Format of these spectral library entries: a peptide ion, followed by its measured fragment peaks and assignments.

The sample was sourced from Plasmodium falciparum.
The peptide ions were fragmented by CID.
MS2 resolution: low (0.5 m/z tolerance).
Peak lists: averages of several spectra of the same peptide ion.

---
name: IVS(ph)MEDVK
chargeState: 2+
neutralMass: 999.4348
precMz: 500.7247
masses: [185.16, 361.31, 380.24, 443.00, 451.90, 543.19, 621.35, 640.35, 657.33, 690.39, 691.39, 755.37, 756.38, 757.41, 788.37, 789.38, 790.41, 887.42]
heights: [15, 4, 4, 3, 100, 2, 7, 2, 17, 19, 5, 22, 9, 2, 78, 25, 4, 9]
assignment: ["a2", "y3", "b3", null, "prec-98(2+)", null, "y5", "b5", "b6-98", "y6-98", "y6-98 13C", "b6", null, null, "y6", null, null, "y7"]
Confidence in the match: 99%

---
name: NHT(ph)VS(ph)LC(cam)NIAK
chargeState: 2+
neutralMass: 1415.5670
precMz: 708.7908
masses: [252.07, 434.19, 473.04, 532.90, 540.81, 577.98, 584.27, 594.17, 600.03, 602.42, 616.32, 619.89, 626.04, 634.07, 638.67, 642.65, 643.38, 650.10, 651.27, 651.93, 666.99, 667.95, 690.52, 691.65, 692.53, 699.39, 700.28, 700.96, 718.36, 733.32, 741.09, 773.42, 787.33, 885.35, 886.38, 936.30, 936.91, 1028.36, 1067.52, 1068.46]
heights: [14, 13, 9, 8, 12, 14, 9, 26, 8, 38, 7, 7, 7, 24, 10, 23, 31, 18, 100, 25, 11, 8, 33, 84, 13, 25, 64, 18, 7, 8, 8, 8, 8, 19, 15, 9, 7, 8, 10, 11]
assignment: ["b2", "b4-98", null, null, null, null, null, null, null, null, null, null, null, null, null, null, null, null, null, "y10(2+)", null, null, null, null, null, null, null, null, "y6", null, null, null, "y7-98", "y7", null, null, null, null, "y9-98", null]
Confidence in the match: 99%